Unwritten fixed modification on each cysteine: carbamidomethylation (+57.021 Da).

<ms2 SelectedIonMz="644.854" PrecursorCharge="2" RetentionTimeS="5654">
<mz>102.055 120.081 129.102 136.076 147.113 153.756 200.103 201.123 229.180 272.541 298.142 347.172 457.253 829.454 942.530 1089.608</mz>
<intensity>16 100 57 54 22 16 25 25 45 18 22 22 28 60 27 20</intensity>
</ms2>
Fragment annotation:
- 457.253: y4
- 829.454: y8
- 942.530: y9
- 1089.608: y10
- 200.103: b2
- 347.172: b3
- 201.123: int. LS
- 120.081: F immonium
Possible sequences:
1. QAFLSATIPNAR - 0.90
Theoretical neutral mass: 1287.6935 Da
Matched intensity: 55%
Cleavages seen: 4 of 11
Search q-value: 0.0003
Species: Caenorhabditis elegans
Precursor neutral mass: 1287.693 Da
Order taken from the database: Q1-A2, S5-I8, P9-R12

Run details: This one is from Caenorhabditis elegans. Recorded for this sample: material: whole animals, neuronal proteins labelled by TurboID; genotype: pan-neuronal pkc-1(A160E) gain of function; pan-neuronal TurboID; time: young adult; extract: streptavidin-enriched proteins, total peptides. The protease here was trypsin. Instrument: Q Exactive HF; fragmentation: HCD.